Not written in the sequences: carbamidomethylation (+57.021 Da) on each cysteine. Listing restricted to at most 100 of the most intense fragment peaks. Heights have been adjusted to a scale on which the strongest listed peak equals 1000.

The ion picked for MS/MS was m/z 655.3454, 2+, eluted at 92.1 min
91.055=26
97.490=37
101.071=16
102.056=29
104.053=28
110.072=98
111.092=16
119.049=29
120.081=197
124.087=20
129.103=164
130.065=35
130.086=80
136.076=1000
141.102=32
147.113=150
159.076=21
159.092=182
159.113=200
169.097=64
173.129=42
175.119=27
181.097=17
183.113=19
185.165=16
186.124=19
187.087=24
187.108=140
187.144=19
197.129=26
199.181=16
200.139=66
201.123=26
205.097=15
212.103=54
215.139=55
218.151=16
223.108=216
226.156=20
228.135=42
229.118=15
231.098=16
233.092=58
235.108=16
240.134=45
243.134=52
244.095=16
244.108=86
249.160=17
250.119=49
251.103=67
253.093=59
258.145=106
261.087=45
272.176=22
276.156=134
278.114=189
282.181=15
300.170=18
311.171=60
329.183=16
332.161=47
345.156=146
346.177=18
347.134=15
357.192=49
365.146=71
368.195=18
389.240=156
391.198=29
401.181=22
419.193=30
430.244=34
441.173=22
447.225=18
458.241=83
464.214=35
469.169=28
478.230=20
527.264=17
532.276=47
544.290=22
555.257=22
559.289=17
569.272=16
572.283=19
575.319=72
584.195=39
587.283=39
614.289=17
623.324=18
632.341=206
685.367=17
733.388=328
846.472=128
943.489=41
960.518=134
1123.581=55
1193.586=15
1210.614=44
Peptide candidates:
1. VSYNLTGWLEK [tentative]
2. VSYNITGWLEK [tentative]
These differ only by I and L, which have the same mass.
Measured neutral mass: 1308.676 Da
Fragment ions (top candidate): {"immonium Y": 136.08, "y6": 733.39, "int. SY-CO": 223.11, "y5": 632.34, "a2": 159.11, "int. YN": 278.11, "immonium W": 159.09, "y1-H2O": 129.10, "y3": 389.24, "y1": 147.11, "int. TGW": 345.16, "b2": 187.11, "y8": 960.52, "y2": 276.16, "y7": 846.47, "y2-H2O": 258.15, "int. GW": 244.11, "int. LTGW": 458.24, "y1-NH3": 130.09, "y4": 575.32, "int. SYN": 365.15, "int. SY": 251.10, "int. NL-CO": 200.14, "b2-H2O": 169.10, "int. NLT-H2O": 311.17, "int. SY-H2O": 233.09, "int. LT": 215.14, "y9": 1123.58, "int. LE": 243.13, "int. YN-CO": 250.12, "int. GWL": 357.19, "b3-H2O": 332.16, "y10": 1210.61, "int. NL": 228.14, "y8-NH3": 943.49, "b4": 464.21, "immonium E": 102.06, "int. YNL": 391.20, "int. LT-H2O": 197.13, "int. WL-CO": 272.18, "int. TG": 159.08, "int. SYNL": 478.23, "int. LT-CO": 187.14, "int. WL": 300.17, "b5-H2O": 559.29, "int. NLT": 329.18, "y10-NH3": 1193.59, "int. SYN-H2O": 347.13}

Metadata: Conditions of this sample: organism: Pleuromamma xiphias; material: whole body (single copepod); setting: open ocean, subtropical Atlantic, plankton tow. Proteolysis: trypsin. Setup: Q Exactive, HCD.